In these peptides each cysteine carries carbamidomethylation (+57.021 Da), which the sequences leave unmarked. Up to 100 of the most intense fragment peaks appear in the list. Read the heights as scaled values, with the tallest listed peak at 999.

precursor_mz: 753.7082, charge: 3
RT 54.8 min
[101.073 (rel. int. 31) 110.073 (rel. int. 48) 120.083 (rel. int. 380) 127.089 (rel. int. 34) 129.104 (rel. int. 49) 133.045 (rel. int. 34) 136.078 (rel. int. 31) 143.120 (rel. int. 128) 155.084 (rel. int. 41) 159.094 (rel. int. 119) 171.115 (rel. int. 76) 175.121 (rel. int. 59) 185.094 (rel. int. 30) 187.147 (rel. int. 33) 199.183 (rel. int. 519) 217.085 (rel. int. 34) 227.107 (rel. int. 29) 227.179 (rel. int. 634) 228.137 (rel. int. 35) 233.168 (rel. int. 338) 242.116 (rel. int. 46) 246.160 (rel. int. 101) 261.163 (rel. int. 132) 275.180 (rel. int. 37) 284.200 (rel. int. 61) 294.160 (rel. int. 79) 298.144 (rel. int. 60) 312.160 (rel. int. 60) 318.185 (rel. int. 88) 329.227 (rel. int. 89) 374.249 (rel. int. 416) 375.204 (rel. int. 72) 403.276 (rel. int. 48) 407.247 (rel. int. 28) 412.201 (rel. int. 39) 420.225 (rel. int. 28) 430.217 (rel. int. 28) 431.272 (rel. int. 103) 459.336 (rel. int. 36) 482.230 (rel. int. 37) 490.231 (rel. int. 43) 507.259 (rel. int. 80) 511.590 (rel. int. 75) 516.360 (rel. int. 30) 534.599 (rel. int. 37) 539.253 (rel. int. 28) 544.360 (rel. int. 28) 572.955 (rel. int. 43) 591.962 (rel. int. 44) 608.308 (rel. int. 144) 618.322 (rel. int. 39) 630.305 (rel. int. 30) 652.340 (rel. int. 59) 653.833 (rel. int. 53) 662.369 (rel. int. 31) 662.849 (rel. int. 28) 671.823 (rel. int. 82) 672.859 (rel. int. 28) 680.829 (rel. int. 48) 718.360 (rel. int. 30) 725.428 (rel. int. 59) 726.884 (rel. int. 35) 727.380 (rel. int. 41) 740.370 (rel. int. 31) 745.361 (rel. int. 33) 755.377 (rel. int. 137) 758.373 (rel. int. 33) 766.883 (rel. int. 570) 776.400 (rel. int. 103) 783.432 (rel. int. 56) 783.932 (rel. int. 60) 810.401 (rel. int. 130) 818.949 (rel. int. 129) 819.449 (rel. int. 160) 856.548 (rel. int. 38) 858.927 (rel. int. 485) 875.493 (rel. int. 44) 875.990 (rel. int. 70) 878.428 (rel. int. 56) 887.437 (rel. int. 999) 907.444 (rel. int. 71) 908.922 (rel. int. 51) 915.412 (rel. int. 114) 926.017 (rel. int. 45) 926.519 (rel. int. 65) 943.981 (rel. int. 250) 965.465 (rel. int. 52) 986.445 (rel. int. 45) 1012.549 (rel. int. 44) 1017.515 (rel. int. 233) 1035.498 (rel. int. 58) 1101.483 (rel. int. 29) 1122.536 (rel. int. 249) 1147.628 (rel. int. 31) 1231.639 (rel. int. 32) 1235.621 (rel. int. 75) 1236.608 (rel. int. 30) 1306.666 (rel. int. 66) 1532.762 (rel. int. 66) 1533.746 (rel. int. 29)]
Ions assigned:
120.083: Imm-F
133.045: Imm-C(cam)
143.120: a(2)
171.115: b(2)
175.121: y(1)
228.137: b(3)
420.225: y(4)
490.231: y(5)-NH3
507.259: y(5)
608.308: y(6)
672.859: b(13)++
755.377: y(7)
915.412: y(8)
986.445: y(9)
1012.549: b(10)
Candidate: AVGDVLKDVDFNACFTSTSGR (prob. 0.90)
Modified residues: only the fixed ones | Share of listed intensity explained: 14% | Measured neutral mass: 2258.103 Da

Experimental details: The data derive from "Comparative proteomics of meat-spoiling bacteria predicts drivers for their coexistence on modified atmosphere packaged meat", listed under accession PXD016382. The protease used was trypsin. Setup: Q Exactive HF-X, HCD.